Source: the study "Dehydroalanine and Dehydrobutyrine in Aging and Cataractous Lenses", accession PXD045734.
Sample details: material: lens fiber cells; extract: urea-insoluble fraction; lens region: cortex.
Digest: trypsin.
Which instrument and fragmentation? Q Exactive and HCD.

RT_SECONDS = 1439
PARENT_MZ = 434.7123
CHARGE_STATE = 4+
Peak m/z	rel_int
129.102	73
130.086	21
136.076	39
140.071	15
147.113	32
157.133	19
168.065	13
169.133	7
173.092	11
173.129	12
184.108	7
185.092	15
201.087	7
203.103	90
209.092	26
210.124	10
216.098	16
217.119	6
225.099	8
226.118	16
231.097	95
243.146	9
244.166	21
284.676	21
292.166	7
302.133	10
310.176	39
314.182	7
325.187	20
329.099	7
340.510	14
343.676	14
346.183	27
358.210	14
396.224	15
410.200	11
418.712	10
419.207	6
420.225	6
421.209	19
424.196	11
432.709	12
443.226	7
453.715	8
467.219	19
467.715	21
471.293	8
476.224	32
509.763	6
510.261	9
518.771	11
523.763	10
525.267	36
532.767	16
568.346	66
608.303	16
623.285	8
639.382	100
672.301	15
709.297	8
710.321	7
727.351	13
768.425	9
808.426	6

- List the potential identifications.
  NKAEFHHSIM(+15.99)SQYK
Probability: 0.99

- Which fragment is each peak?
  129.102 [y1-H2O]; 130.086 [y1-NH3]; 136.076 [imm(Y)]; 147.113 [y1]; 226.118 [b2-NH3]; 243.146 [b2]; 292.166 [y2-H2O]; 310.176 [y2]; 314.182 [b3]; 418.712 [precursor-CH4SO++++]; 420.225 [y3-H2O]; 421.209 [y3-NH3]; 424.196 [b7-NH3++]; 432.709 [b7++]; 443.226 [b4]; 467.219 [b8-H2O++]; 467.715 [b8-NH3++]; 476.224 [b8++]; 523.763 [b9-H2O++]; 525.267 [y4]; 532.767 [b9++]; 608.303 [y5-CH4SO]; 672.301 [y5]; 710.321 [b6-NH3]; 727.351 [b6]